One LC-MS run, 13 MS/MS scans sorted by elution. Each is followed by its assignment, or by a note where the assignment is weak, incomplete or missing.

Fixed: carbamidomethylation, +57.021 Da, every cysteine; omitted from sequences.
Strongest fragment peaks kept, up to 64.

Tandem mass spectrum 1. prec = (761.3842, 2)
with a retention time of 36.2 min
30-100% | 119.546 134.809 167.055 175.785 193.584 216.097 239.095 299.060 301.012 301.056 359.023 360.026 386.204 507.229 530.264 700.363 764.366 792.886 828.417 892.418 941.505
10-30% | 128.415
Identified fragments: 507.23 -> y4, 764.37 -> y7 +GIS, 892.42 -> y8 +Q
Peptide candidates:
1. LTNTSIQGISGQM(ox)R - 0.60
2. none of these - 0.40
Precursor neutral mass: 1520.754 Da

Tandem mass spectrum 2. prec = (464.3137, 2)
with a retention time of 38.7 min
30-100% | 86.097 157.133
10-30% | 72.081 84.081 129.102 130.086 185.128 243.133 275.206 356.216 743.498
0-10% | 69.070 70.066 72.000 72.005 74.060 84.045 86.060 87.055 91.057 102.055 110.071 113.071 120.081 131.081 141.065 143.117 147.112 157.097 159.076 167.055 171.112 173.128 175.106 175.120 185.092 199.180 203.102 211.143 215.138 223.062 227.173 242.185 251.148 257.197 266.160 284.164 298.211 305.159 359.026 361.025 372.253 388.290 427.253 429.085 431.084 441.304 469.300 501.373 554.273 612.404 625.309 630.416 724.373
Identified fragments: 147.11 -> y1 +K, 275.21 -> y2 +K, 388.29 -> y3 +L, 501.37 -> y4 +I, 630.42 -> y5 +E, 743.50 -> y6 +L, 372.25 -> y6^2, 185.13 -> b2 +AI, 298.21 -> b3 +L, 427.25 -> b4 +E, 129.10 -> y1-H2O, 130.09 -> y1-NH3, 257.20 -> y2-H2O, 612.40 -> y5-H2O, 157.13 -> a2, 199.18 -> int(IL-CO), 215.14 -> int(LE-CO), 227.17 -> int(IL), 242.19 -> int(LK), 243.13 -> int(LE), 356.22 -> int(ILE), 469.30 -> int(ILEI), 84.05 -> immonium E-H2O, 84.08 -> immonium K-NH3, 86.10 -> immonium L/I, 102.06 -> immonium E
Peptide candidates:
1. AILEILKK - 0.99
Chemical formula: C44H82N10O11; Calculated monoisotopic mass: 926.6165 Da; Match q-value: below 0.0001; Protein: Small ribosomal subunit protein uS8 (rpsH, A0A0K2G9M0); Organism: Nitrospira moscoviensis; Precursor neutral mass: 926.613 Da

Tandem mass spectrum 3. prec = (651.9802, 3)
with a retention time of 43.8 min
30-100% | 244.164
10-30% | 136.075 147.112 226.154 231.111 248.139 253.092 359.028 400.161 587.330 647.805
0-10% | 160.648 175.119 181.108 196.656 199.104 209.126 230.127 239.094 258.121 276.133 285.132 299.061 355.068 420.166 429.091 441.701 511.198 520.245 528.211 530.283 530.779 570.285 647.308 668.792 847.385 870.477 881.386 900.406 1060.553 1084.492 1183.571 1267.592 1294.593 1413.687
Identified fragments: 147.11 -> y1 +K, 244.16 -> y2 +P, 276.13 -> b2 +QF, 1084.49 -> b8, 226.15 -> y2-H2O, 258.12 -> b2-H2O, 881.39 -> b7-NH3, 1294.59 -> b10-NH3, 647.31 -> b10-H2O^2, 647.81 -> b10-NH3^2, 248.14 -> a2, 253.09 -> int(HD), 285.13 -> int(FH), 400.16 -> int(FHD)
Peptide candidates:
1. QFVHDRDWVQFHDPK - 0.90
Chemical formula: C90H124N26O24; Calculated monoisotopic mass: 1952.9282 Da; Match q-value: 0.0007; Protein: MazG nucleotide pyrophosphohydrolase (NITMOv2_3338, A0A0K2GFK4); Organism: Nitrospira moscoviensis; Precursor neutral mass: 1952.919 Da

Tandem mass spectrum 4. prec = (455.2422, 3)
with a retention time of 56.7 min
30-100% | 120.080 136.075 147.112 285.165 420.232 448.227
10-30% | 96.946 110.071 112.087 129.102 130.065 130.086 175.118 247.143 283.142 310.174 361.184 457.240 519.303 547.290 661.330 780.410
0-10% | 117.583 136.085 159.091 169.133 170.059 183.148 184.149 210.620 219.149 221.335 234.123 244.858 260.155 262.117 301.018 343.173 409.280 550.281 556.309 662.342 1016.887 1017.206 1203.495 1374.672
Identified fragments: 147.11 -> y1 +K, 310.17 -> y2 +Y, 457.24 -> y3 +F, 556.31 -> y4 +V, 285.17 -> b2 +RQ, 448.23 -> b3 +Y, 547.29 -> b4 +V, 129.10 -> y1-H2O, 130.09 -> y1-NH3, 420.23 -> a3, 519.30 -> a4, 219.15 -> int(FV-CO), 234.12 -> int(NF-CO), 247.14 -> int(FV), 262.12 -> int(NF), 361.18 -> int(VNF), 112.09 -> immonium R-NH3, 120.08 -> immonium F, 136.08 -> immonium Y
Peptide candidates:
1. RQYVNFVFYK - 0.99
Chemical formula: C67H94N16O15; Calculated monoisotopic mass: 1362.7085 Da; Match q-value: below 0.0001; Protein: Chlorite dismutase (cld2, A0A0K2GDB5); Organism: Nitrospira moscoviensis; Precursor neutral mass: 1362.705 Da

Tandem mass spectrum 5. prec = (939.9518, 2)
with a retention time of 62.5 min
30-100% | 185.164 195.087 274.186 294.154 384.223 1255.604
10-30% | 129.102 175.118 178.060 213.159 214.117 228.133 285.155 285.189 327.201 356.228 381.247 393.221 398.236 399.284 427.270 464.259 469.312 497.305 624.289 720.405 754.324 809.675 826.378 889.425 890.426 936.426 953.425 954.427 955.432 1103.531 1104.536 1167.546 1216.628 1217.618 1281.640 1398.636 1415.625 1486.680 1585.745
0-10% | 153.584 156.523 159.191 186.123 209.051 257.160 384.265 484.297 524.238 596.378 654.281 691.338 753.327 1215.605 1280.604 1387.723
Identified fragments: 175.12 -> y1 +R, 274.19 -> y2 +V, 720.41 -> y6, 1255.60 -> y10, 1486.68 -> y12 +AC, 1585.75 -> y13 +V, 195.09 -> b2 +GH, 294.15 -> b3 +V, 393.22 -> b4 +V, 464.26 -> b5 +A, 624.29 -> b6 +C, 257.16 -> y2-NH3
Peptide candidates:
1. GHVVACPWHDLAFDVR - 0.99
Chemical formula: C85H123N25O22S; Calculated monoisotopic mass: 1877.8995 Da; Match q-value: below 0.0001; Protein: Putative 2Fe-2S ferredoxin (NITMOv2_4488, A0A0K2GJR2); Organism: Nitrospira moscoviensis; Precursor neutral mass: 1877.889 Da

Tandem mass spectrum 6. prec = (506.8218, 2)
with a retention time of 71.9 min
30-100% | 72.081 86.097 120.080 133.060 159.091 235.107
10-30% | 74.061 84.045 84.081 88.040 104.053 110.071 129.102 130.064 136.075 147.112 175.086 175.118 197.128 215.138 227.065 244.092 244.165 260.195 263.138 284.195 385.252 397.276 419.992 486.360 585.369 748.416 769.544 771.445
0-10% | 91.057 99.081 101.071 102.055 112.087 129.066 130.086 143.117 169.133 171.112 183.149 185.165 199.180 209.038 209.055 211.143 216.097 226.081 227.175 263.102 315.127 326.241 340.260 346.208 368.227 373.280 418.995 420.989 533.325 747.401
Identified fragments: 147.11 -> y1 +K, 260.20 -> y2 +L, 373.28 -> y3 +L, 486.36 -> y4 +L, 769.54 -> y7 +AVL, 244.09 -> b2 +DQ, 315.13 -> b3 +A, 129.10 -> y1-H2O, 130.09 -> y1-NH3, 226.08 -> b2-H2O, 227.07 -> b2-NH3, 88.04 -> a1, 216.10 -> a2, 284.20 -> int(AVL), 326.24 -> int(VLL), 340.26 -> int(LLL), 397.28 -> int(AVLL), 72.08 -> immonium V, 84.05 -> immonium Q-NH3, 84.08 -> immonium K-NH3, 86.10 -> immonium L/I, 101.07 -> immonium Q
Peptide candidates:
1. DQAVLLLLK - 0.99
Chemical formula: C47H85N11O13; Calculated monoisotopic mass: 1011.6328 Da; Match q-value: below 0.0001; Protein: Putative periplasmic serine endoprotease DegP-like (NITMOv2_3472, A0A0K2GG75); Organism: Nitrospira moscoviensis; Precursor neutral mass: 1011.629 Da

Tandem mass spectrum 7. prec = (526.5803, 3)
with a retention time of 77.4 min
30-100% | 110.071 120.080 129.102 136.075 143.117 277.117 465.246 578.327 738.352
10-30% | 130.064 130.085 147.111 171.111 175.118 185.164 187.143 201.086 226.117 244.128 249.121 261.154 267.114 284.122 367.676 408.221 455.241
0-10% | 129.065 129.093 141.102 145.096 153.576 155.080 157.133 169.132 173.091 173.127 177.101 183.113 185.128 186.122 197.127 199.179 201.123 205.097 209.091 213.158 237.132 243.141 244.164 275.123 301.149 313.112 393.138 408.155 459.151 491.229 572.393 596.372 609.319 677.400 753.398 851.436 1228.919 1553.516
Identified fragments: 147.11 -> y1 +K, 261.15 -> y2 +N, 408.22 -> y3 +F, 465.25 -> y4 +G, 578.33 -> y5 +L, 677.40 -> y6 +V, 277.12 -> b2 +FE, 408.16 -> b3 +M, 129.10 -> y1-H2O, 130.09 -> y1-NH3, 243.14 -> y2-H2O, 244.13 -> y2-NH3, 249.12 -> a2, 393.14 -> int(YND), 120.08 -> immonium F, 136.08 -> immonium Y
Peptide candidates:
1. FEMYNDTVLGFNK - 0.99
Chemical formula: C72H104N16O22S; Calculated monoisotopic mass: 1576.7232 Da; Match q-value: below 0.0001; Precursor neutral mass: 1576.719 Da

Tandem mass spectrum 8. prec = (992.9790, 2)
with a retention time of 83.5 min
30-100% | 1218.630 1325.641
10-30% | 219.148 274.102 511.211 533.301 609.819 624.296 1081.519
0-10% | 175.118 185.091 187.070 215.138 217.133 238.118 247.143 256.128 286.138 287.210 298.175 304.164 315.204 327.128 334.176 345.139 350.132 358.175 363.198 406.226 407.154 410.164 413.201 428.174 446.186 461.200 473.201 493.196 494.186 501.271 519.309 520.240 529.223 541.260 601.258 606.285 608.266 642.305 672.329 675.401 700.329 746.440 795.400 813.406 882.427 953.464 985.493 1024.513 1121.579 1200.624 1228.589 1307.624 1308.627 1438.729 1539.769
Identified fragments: 175.12 -> y1 +R, 363.20 -> y3 +TS, 533.30 -> y5 +AV, 795.40 -> y7 +FD, 882.43 -> y8 +S, 953.46 -> y9 +A, 1081.52 -> y11 +GA, 541.26 -> y11^2, 1228.59 -> y12 +F, 1325.64 -> y13 +P, 1438.73 -> y14 +L, 1539.77 -> y15 +T, 274.10 -> b3 +TGD, 345.14 -> b4 +A, 446.19 -> b5 +T, 606.29 -> y12-NH3^2, 1307.62 -> y13-H2O, 327.13 -> b4-H2O, 428.17 -> b5-H2O, 529.22 -> b6-H2O, 642.31 -> b7-H2O, 187.07 -> int(DA), 215.14 -> int(TL), 286.14 -> int(DAV), 350.13 -> int(SFD), 1308.63 -> y13-H2O+i
Peptide candidates:
1. TGDATTLPFGAASFDAVTSR - 0.99
Chemical formula: C86H133N23O31; Calculated monoisotopic mass: 1983.9538 Da; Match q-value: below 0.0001; Protein: Putative Ubiquinone/menaquinone biosynthesis methyltransferase UbiE (NITMOv2_4119, A0A0K2GHU6); Organism: Nitrospira moscoviensis; Precursor neutral mass: 1983.943 Da
Likely co-fragmented peptide: FVGEYGLPPYDAGVLTASK/2 at m/z 992.50, with 247.14 -> b2, 304.16 -> b3, 406.23 -> y4, 519.31 -> y5, 675.40 -> y7, 746.44 -> y8, 1121.58 -> y11, 1218.63 -> y12

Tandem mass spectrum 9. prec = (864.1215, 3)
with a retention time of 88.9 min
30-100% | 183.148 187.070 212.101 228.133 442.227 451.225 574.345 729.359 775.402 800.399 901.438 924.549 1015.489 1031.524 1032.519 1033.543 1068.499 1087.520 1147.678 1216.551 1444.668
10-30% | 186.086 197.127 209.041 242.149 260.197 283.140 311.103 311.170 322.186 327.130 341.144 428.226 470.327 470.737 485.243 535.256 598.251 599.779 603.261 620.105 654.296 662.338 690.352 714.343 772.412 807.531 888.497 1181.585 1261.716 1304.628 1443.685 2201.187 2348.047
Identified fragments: 260.20 -> y2 +LK, 807.53 -> y7, 1147.68 -> y10 +PDQ, 574.35 -> y10^2, 1261.72 -> y11 +N, 428.23 -> b4, 485.24 -> b5 +G, 729.36 -> b7 +PF, 800.40 -> b8 +A, 901.44 -> b9 +T, 451.23 -> b9^2, 1087.52 -> b11 +GE, 1216.55 -> b12 +E, 1443.69 -> b14 +LN, 283.14 -> b6-NH3^2, 442.23 -> b9-H2O^2, 470.74 -> b10-H2O^2, 535.26 -> b11-H2O^2, 599.78 -> b12-H2O^2, 187.07 -> int(GE), 212.10 -> int(NP), 228.13 -> int(LN), 242.15 -> int(QI), 322.19 -> int(IAH), 327.13 -> int(NPD), 341.14 -> int(PDQ)
Peptide candidates:
1. RSPSGPFATGEELNPDQIAHLILK - 0.90
Chemical formula: C115H184N32O36; Calculated monoisotopic mass: 2589.3551 Da; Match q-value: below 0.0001; Protein: HD/PDEase domain-containing protein (NITMOv2_3545, A0A0K2GH56); Organism: Nitrospira moscoviensis; Precursor neutral mass: 2589.343 Da

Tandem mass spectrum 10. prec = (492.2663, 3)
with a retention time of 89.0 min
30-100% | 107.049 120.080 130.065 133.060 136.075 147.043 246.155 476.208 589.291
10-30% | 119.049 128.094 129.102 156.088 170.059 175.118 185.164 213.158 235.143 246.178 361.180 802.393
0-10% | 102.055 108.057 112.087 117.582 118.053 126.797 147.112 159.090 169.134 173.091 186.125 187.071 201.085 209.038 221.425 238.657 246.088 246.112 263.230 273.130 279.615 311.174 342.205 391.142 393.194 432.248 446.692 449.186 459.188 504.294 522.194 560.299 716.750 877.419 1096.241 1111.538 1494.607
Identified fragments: 175.12 -> y1 +R, 246.16 -> y2 +A, 361.18 -> y3 +D, 476.21 -> y4 +D, 589.29 -> y5 +L, 802.39 -> y8 +GGV, 213.16 -> b2 +LV, 560.30 -> b5 +EAF, 393.19 -> y8-NH3^2, 185.16 -> a2, 102.06 -> immonium E, 112.09 -> immonium R-NH3, 120.08 -> immonium F
Peptide candidates:
1. LVEAFLGGVLDDAR - 0.99
Chemical formula: C66H107N17O21; Calculated monoisotopic mass: 1473.7827 Da; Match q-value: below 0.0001; Protein: Putative Outer membrane protein TolC (NITMOv2_2412, A0A0K2GDZ7); Organism: Nitrospira moscoviensis; Precursor neutral mass: 1473.777 Da

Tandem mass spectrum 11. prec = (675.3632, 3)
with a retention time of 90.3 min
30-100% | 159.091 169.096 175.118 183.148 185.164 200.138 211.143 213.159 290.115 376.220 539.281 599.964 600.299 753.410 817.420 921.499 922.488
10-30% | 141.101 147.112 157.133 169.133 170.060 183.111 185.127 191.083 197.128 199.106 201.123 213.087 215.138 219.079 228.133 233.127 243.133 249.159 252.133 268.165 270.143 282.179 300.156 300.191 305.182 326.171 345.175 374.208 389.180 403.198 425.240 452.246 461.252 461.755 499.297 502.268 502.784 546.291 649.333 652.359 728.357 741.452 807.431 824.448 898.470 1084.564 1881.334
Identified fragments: 147.11 -> y1 +K, 305.18 -> y3 +GT, 376.22 -> y4 +A, 539.28 -> y5 +Y, 270.14 -> y5^2, 652.36 -> y6 +I, 753.41 -> y7 +T, 824.45 -> y8 +A, 921.50 -> y9 +P, 461.25 -> y9^2, 1084.56 -> y10 +Y, 213.16 -> b2 +VI, 300.19 -> b3 +S, 502.27 -> b5 +MA, 807.43 -> y8-NH3, 452.25 -> y9-H2O^2, 282.18 -> b3-H2O, 185.16 -> a2, 290.12 -> int(SMA), 300.16 -> int(AID), 326.17 -> int(IDP), 374.21 -> int(PIY), 403.20 -> int(ISMA), 546.29 -> int(PATIY)
Peptide candidates:
1. VISMAIDPIYPATIYAGTK - 0.99
Chemical formula: C94H150N20O27S; Calculated monoisotopic mass: 2023.0700 Da; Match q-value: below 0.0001; Protein: Sortilin N-terminal domain-containing protein (NITMOv2_0612, A0A0K2G7W5); Organism: Nitrospira moscoviensis; Precursor neutral mass: 2023.068 Da

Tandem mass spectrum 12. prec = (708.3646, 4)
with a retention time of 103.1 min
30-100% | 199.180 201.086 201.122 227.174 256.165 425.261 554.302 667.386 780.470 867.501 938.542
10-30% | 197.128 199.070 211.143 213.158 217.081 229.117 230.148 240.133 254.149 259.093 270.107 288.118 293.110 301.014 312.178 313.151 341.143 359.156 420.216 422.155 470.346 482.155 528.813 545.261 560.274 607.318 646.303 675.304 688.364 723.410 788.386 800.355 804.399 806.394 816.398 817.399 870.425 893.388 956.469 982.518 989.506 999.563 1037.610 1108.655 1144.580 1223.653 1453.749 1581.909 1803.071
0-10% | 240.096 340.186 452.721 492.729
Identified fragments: 312.18 -> y2 +HR, 425.26 -> y3 +I, 554.30 -> y4 +E, 667.39 -> y5 +I, 780.47 -> y6 +L, 867.50 -> y7 +S, 938.54 -> y8 +A, 1037.61 -> y9 +V, 1108.66 -> y10 +A, 1223.65 -> y11 +D, 1453.75 -> y13 +TE, 1144.58 -> y20^2, 256.17 -> b3 +LAA, 804.40 -> b15^2, 199.07 -> int(ES-H2O), 199.18 -> int(LI-CO), 201.09 -> int(AE), 201.12 -> int(SL), 217.08 -> int(ES), 227.17 -> int(LI), 230.15 -> int(TK), 259.09 -> int(EE), 270.11 -> int(AES-H2O), 288.12 -> int(AES), 293.11 -> int(YE), 359.16 -> int(AAES), 422.16 -> int(YEE)
Peptide candidates:
1. LAAESAYEEIATKTEDAVASLIEIHR - 0.99
Chemical formula: C123H200N32O44; Calculated monoisotopic mass: 2829.4396 Da; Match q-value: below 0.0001; Protein: histidine kinase (NITMOv2_1523, A0A0K2GAI2); Organism: Nitrospira moscoviensis; Precursor neutral mass: 2829.429 Da

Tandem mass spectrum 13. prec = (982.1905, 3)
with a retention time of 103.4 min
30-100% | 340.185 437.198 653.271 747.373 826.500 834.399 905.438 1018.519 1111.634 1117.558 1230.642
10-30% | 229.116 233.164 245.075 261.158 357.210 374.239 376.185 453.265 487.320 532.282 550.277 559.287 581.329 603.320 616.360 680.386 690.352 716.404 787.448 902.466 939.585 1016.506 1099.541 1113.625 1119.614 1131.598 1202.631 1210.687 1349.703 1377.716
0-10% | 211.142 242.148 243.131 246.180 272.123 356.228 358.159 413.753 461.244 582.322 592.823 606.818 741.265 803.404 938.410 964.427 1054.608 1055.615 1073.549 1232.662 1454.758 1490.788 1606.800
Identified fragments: 246.18 -> y2 +VK, 374.24 -> y3 +Q, 487.32 -> y4 +L, 616.36 -> y5 +E, 826.50 -> y7 +PL, 413.75 -> y7^2, 939.59 -> y8 +I, 1054.61 -> y9 +D, 1111.63 -> y10 +G, 1210.69 -> y11 +V, 1454.76 -> y13 +DE, 603.32 -> b5, 716.40 -> b6 +L, 787.45 -> b7 +A, 902.47 -> b8 +D, 1016.51 -> b10 +GG, 1117.56 -> b11 +T, 559.29 -> b11^2, 1230.64 -> b12 +L, 1377.72 -> b13 +F, 1490.79 -> b14 +L, 803.40 -> b15^2 +D, 357.21 -> y3-NH3, 356.23 -> y6-H2O^2, 1099.54 -> b11-H2O, 550.28 -> b11-H2O^2, 606.82 -> b12-H2O^2, 211.14 -> int(IP), 229.12 -> int(LD), 233.16 -> int(LF-CO), 242.15 -> int(LQ), 243.13 -> int(EL), 245.08 -> int(DE), 261.16 -> int(LF), 272.12 -> int(VGD), 340.19 -> int(PLE), 358.16 -> int(LDE), 376.19 -> int(FLD), 453.27 -> int(IPLE), 581.33 -> int(PLELQ), 1055.62 -> y9+i
Peptide candidates:
1. IGRFELADGGTLFLDEVGDIPLELQVK - 0.99
Chemical formula: C134H214N32O42; Calculated monoisotopic mass: 2943.5593 Da; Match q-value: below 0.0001; Protein: Sigma-54 dependent transcriptional regulator (NITMOv2_0015, A0A0K2G6I8); Organism: Nitrospira moscoviensis; Precursor neutral mass: 2943.550 Da

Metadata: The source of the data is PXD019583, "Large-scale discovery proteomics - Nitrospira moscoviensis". The sample comes from Nitrospira moscoviensis. The digesting enzyme was trypsin. These spectra were measured on Q Exactive.